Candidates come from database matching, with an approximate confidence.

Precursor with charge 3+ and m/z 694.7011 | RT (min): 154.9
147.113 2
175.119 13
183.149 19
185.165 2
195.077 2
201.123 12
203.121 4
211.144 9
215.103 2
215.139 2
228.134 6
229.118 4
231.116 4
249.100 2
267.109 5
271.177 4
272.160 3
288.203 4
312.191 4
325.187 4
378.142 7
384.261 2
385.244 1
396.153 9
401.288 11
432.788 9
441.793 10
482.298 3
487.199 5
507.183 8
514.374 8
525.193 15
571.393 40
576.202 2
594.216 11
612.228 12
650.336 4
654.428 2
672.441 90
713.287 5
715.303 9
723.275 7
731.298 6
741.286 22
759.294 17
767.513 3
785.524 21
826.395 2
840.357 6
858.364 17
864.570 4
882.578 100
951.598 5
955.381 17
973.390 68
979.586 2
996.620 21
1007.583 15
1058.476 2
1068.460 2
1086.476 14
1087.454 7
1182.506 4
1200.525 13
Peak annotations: 175.119 y1 +R | 288.203 y2 +L | 401.288 y3 +I | 514.374 y4 +I | 571.393 y5 +G | 672.441 y6 +T | 785.524 y7 +L | 882.578 y8 +P | 441.793 y8(2+) | 996.620 y9 +N | 396.153 b3 +EEH | 525.193 b4 +E | 612.228 b5 +S | 759.294 b6 +F | 858.364 b7 +V | 973.390 b8 +D | 487.199 b8(2+) | 1086.476 b9 +I | 1200.525 b10 +N | 271.177 y2-NH3 | 384.261 y3-NH3 | 654.428 y6-H2O | 767.513 y7-H2O | 864.570 y8-H2O | 432.788 y8-H2O(2+) | 979.586 y9-NH3 | 378.142 b3-H2O | 507.183 b4-H2O | 594.216 b5-H2O | 741.286 b6-H2O | 840.357 b7-H2O | 955.381 b8-H2O | 1068.460 b9-H2O | 1182.506 b10-H2O | 731.298 a6 | 1058.476 a9 | 183.149 internal PL-CO | 201.123 internal DI-CO | 211.144 internal PL | 215.103 internal VD | 215.139 internal LT | 228.134 internal IN | 229.118 internal DI | 249.100 internal EH-H2O | 267.109 internal EH | 272.160 internal LTG | 312.191 internal PLT | 325.187 internal INP | 385.244 internal LTGI | 482.298 internal PLTGI
Proposed peptide: EEHESFVDINPLTGIILR - confident
Elemental formula: C93H148N24O30
Precursor error: +1.0 ppm
Backbone bonds with an ion: 15 of 17
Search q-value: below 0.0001
From protein: Lysosome membrane protein 2 (Scarb2, O35114)
Location: 361-378

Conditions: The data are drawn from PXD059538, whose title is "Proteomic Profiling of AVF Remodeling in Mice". Sample species: Mus musculus. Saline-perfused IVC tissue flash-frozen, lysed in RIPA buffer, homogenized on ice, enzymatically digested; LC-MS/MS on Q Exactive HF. The sample: material: inferior vena cava tissue; time: postoperative day 7. The protease used was trypsin. Spectrometer: Q Exactive HF.